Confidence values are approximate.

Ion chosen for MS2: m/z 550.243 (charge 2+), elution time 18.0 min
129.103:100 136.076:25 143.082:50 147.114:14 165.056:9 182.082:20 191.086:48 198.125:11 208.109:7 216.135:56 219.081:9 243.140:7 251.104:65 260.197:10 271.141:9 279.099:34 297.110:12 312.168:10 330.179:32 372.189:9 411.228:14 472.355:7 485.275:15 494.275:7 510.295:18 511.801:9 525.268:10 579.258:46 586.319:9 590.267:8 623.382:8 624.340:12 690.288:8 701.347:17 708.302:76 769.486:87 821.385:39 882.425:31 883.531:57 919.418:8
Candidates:
1) DYIEGESMR | more likely than not
Annotated peaks:
129.103 100 unassigned
136.076 25 imm(Y)
143.082 50 unassigned
147.114 14 unassigned
165.056 9 unassigned
182.082 20 unassigned
191.086 48 unassigned
198.125 11 unassigned
208.109 7 unassigned
216.135 56 unassigned
219.081 9 unassigned
243.140 7 unassigned
251.104 65 a2
260.197 10 unassigned
271.141 9 unassigned
279.099 34 b2
297.110 12 unassigned
312.168 10 unassigned
330.179 32 unassigned
372.189 9 unassigned
411.228 14 unassigned
472.355 7 unassigned
485.275 15 unassigned
494.275 7 unassigned
510.295 18 unassigned
511.801 9 unassigned
525.268 10 unassigned
579.258 46 y5
586.319 9 unassigned
590.267 8 unassigned
623.382 8 unassigned
624.340 12 unassigned
690.288 8 y6-H2O
701.347 17 unassigned
708.302 76 y6
769.486 87 unassigned
821.385 39 y7
882.425 31 unassigned
883.531 57 unassigned
919.418 8 unassigned

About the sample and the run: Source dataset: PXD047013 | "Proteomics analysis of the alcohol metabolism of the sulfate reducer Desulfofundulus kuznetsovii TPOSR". Sample species: Desulfofundulus sp. TPOSR. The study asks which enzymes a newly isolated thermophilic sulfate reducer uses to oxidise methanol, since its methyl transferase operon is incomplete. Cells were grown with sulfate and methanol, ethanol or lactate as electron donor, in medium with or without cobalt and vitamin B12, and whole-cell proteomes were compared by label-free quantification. Conditions of this sample: strain: TPOSR (DSM 110707); genome: GCF_011393055.1; material: cells; treatment: methanol (20 mM) as electron donor; time: mid-exponential phase. Proteins were subjected to digestion with trypsin. The instrument was Orbitrap Exploris 480, and the fragmentation method was HCD.